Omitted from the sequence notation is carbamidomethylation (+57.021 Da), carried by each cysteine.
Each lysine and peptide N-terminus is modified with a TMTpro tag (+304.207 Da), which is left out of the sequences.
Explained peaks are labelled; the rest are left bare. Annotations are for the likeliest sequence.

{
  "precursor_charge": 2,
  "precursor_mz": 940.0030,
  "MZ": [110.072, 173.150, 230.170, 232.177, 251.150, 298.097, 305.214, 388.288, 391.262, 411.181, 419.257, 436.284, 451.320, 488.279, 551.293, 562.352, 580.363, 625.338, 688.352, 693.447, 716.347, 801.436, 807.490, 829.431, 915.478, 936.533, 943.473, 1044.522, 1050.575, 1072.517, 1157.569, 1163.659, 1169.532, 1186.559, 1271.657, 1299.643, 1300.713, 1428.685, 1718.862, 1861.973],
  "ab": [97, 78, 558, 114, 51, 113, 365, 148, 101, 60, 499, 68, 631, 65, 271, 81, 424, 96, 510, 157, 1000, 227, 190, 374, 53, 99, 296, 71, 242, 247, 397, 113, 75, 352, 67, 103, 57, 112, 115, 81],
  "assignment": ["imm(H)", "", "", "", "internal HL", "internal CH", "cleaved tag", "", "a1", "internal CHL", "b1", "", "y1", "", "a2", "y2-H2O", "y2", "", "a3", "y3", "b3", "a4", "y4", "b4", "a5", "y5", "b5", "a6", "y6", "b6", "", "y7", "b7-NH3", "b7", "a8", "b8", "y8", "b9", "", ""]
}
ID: NCHLNENIEK
Confidence in the match: 99%
Modifications: only the fixed ones; Elemental formula: C67[13C]14H133N19[15N]4O25S; Theoretical neutral mass: 1877.9915 Da; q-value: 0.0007; Order taken from the database: none

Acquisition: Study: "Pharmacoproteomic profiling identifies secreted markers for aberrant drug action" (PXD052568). The sample derives from Homo sapiens. The study profiled the effects of 46 drugs and 8 tool compounds with different levels of liver-injury concern on the secretome of HepaRG hepatocyte-like cells, using TMT-based proteomics. Intracellular thermal proteome profiling was used to link dysregulated mechanisms to extracellular markers. Conditions of this sample: strain: HepaRG. Digestion: trypsin.